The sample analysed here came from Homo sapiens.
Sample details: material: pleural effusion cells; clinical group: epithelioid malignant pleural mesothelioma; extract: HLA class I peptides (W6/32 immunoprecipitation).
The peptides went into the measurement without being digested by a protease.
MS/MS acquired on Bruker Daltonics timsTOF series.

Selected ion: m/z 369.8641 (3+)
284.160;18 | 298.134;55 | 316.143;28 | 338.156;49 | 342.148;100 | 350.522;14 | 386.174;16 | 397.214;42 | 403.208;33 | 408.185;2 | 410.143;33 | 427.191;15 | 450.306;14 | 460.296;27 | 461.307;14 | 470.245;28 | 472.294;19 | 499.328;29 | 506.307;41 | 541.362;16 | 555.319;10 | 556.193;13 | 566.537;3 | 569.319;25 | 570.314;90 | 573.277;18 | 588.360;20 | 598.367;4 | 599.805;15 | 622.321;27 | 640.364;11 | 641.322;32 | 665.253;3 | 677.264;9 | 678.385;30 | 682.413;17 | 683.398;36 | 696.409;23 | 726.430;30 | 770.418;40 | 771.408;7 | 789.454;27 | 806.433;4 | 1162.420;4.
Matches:
1) PEAQIVKHW	confident, 99%
PTMs: none
Molecular formula: C52H78N14O13
Theoretical neutral mass: 1106.5873 Da
Share of listed intensity explained: 25%
Backbone bonds with an ion: 5 of 8
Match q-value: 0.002
Source protein: Nuclear pore complex protein Nup98-Nup96 (NUP98, P52948)
Species: Homo sapiens
Measured neutral mass: 1106.570 Da
Order not fixed by the main ion series: P1-A3, H8-W9
Annotated peaks: 298.13 [b3], 342.15 [y2], 397.21 [y6-NH3²⁺], 408.19 [b4-H2O], 470.25 [y3], 569.32 [y4], 682.41 [y5]